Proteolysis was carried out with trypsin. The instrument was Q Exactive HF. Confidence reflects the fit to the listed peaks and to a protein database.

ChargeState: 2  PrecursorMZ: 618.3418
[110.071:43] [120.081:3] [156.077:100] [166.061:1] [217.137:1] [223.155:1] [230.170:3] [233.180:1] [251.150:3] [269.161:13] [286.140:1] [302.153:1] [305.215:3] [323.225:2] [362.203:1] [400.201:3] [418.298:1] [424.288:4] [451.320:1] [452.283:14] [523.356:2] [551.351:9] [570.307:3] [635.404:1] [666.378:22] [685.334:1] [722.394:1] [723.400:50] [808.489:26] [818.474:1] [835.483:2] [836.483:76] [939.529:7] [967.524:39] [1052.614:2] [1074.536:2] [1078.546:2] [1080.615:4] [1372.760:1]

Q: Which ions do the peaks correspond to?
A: 156.077: y1 +H; 269.161: y2 +I; 400.201: y3 +M; 570.307: y5 +GL; 685.334: y6 +D; 452.283: b1 +(tmtpro)-F; 551.351: b2 +V; 666.378: b3 +D; 723.400: b4 +G; 836.483: b5 +L; 967.524: b6 +M; 1080.615: b7 +I; 251.150: y2-H2O; 818.474: b5-H2O; 424.288: a1; 523.356: a2; 808.489: a5; 939.529: a6; 1052.614: a7; 286.140: int(DGL); 302.153: int(GLM); 110.071: Imm-H; 120.081: Imm-F; 305.215: intact tag

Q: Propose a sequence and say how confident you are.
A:
1. (tmtpro)-FVDGLMIH, probability 0.99

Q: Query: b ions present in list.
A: b1, b2, b3, b4, b5, b6 and b7.

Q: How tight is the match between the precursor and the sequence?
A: Theoretical m/z = 618.3425, thus error = -1.2 ppm.